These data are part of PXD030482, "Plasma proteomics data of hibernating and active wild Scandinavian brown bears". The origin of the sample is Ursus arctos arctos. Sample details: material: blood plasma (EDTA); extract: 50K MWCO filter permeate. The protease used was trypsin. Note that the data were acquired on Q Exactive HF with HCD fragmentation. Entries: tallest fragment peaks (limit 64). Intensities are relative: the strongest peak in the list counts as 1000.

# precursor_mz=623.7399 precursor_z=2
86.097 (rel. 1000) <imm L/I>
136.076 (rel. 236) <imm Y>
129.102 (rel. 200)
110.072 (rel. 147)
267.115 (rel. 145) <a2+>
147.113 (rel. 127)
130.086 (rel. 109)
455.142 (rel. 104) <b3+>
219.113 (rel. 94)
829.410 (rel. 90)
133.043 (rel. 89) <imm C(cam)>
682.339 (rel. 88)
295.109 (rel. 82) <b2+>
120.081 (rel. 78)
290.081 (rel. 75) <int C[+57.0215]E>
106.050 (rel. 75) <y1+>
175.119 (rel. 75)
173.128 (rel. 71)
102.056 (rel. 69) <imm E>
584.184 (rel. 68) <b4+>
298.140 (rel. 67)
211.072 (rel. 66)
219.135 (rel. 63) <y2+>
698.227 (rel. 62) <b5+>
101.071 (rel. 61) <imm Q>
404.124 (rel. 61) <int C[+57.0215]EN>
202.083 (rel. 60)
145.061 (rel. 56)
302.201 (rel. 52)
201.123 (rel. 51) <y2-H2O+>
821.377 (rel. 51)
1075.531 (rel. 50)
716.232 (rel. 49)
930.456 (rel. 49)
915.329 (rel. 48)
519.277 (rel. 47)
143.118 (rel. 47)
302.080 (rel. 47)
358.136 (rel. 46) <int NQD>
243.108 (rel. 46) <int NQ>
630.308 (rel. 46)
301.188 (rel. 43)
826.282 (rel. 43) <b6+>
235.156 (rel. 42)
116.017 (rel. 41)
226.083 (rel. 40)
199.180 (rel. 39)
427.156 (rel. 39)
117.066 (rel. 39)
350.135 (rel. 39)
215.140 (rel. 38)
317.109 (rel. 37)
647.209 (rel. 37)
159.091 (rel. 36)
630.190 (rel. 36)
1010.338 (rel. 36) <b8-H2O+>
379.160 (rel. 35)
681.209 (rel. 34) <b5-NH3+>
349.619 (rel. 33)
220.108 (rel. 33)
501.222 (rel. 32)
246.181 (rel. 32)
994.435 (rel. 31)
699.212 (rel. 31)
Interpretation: YMC[+57.0215]ENQDSIS (confidence 99%)
Matched intensity: 49%
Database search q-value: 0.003
Observed mass: 1245.465 Da
Specificity: one end was not made by the enzyme
Order not shown by the fragments: Y1-M2, D7-S8